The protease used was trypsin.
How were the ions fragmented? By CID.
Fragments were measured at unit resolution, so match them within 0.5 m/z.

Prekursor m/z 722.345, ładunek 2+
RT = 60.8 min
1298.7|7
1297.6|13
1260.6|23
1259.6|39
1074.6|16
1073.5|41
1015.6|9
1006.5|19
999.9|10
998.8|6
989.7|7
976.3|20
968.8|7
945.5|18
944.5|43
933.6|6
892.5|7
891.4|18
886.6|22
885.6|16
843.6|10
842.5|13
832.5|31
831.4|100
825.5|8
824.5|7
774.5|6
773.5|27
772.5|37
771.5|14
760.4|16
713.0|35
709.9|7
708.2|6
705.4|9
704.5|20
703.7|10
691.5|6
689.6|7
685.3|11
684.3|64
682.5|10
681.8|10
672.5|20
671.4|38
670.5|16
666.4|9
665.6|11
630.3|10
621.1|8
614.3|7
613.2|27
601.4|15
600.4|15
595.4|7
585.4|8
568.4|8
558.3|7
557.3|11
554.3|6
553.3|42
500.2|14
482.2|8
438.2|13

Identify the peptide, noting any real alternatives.
LAGEELFMDYQK
Assignment confidence: 0.99

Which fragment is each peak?
y3: 438.2
y4: 553.3
y5: 684.3
y6: 831.4
y7: 944.5
y8: 1073.5
y10: 1259.6
y10++: 630.3
b5: 500.2
b6: 613.2
b7: 760.4
b8: 891.4
b9: 1006.5
b11: 1297.6
b5-H2O: 482.2
b6-H2O: 595.4
a6: 585.4
prec-H2O++: 713.0
y4 13C: 554.3
b6 13C: 614.3
y5 13C: 685.3
y6 13C: 832.5
b8 13C: 892.5
y7 13C: 945.5
y8 13C: 1074.6
y10 13C: 1260.6
b11 13C: 1298.7

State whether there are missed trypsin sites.
It has none.

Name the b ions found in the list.
b5, b6, b7, b8, b9 and b11.

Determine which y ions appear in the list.
y3, y4, y5, y6, y7, y8 and y10.